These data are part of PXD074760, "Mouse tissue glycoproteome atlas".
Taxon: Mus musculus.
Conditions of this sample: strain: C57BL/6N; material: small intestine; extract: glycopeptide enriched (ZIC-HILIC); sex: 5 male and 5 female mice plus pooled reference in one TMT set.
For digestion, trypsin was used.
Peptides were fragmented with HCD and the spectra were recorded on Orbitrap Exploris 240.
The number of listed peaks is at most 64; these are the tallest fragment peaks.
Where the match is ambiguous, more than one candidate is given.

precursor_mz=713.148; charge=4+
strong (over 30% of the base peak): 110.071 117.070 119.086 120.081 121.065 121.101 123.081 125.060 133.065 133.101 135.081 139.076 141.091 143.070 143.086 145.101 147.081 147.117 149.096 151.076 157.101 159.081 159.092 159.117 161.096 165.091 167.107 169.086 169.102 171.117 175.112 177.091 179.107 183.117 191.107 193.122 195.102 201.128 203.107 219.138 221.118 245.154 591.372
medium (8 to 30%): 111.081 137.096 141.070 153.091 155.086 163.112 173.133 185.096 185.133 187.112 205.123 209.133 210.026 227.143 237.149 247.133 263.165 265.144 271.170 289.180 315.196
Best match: (tmt)-AFIFIDESHITHAFTWLSQK(tmt)
Assignment confidence: 0.60
Peak labels:
110.071	imm H
120.081	imm F
159.092	imm W
591.372	y3